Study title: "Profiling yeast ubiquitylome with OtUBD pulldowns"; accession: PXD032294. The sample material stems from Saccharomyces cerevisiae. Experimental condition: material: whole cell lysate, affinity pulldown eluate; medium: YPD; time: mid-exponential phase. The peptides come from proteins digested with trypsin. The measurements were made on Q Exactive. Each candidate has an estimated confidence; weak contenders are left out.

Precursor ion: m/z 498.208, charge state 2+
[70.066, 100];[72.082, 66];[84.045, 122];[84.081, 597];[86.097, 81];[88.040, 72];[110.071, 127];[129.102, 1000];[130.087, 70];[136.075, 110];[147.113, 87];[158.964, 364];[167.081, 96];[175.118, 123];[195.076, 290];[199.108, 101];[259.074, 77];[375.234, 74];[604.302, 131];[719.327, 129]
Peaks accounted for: 175.118 -> y1 +R, 375.234 -> y3 +SL, 604.302 -> y5 +ND, 719.327 -> y6 +D, 259.074 -> b2-18, 84.045 -> imm(E-18), 86.097 -> imm(L/I), 88.040 -> imm(D)
Leading candidate: EM[+15.9949]DNDSLR (secure)
Modified residues: oxidation on M2; Elemental formula: C37H62N12O18S; Explained intensity: 21%; Neutral mass: 994.401 Da; Residues the ladder does not order: E1-M2, N4-D5, S6-L7